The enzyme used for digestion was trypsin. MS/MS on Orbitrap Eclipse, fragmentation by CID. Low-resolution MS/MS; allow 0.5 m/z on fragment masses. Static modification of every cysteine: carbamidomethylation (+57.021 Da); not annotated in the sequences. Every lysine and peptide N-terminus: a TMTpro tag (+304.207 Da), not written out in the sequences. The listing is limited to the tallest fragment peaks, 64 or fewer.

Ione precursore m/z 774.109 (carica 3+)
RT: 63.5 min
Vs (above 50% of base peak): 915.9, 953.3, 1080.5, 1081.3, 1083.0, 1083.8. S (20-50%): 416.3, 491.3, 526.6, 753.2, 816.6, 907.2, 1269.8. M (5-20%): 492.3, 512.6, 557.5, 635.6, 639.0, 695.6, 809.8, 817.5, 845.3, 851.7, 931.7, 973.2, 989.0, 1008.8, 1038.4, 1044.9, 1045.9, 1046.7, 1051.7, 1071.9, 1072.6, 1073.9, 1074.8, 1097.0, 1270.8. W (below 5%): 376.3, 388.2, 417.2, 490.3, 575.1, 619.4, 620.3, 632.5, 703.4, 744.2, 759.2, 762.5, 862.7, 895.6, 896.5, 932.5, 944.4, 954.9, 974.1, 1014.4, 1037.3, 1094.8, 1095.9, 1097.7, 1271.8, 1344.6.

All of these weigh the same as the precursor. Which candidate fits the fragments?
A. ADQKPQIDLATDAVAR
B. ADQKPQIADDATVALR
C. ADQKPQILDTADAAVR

A. b and y ion matches: 27 for A, 16 for B and 22 for C.

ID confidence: firm
Annotated peaks:
- b1, 376.3
- y4, 416.3
- y4 isotope, 417.2
- b2, 491.3
- b2 isotope, 492.3
- b4++, 526.6
- b5++, 575.1
- b3, 619.4
- y6, 632.5
- y12++, 635.6
- b6++, 639.0
- b7++, 695.6
- y7, 703.4
- b8++, 753.2
- b9++, 809.8
- y8, 816.6
- y8 isotope, 817.5
- b10++, 845.3
- y13++, 851.7
- b11++, 895.6
- y14++, 915.9
- y9, 931.7
- b12++, 953.3
- y15++, 973.2
- b13++, 989.0
- b14++, 1038.4
- y10, 1044.9
- b4, 1051.7
- b15++, 1073.9
- y12, 1269.8
- y12 isotope, 1270.8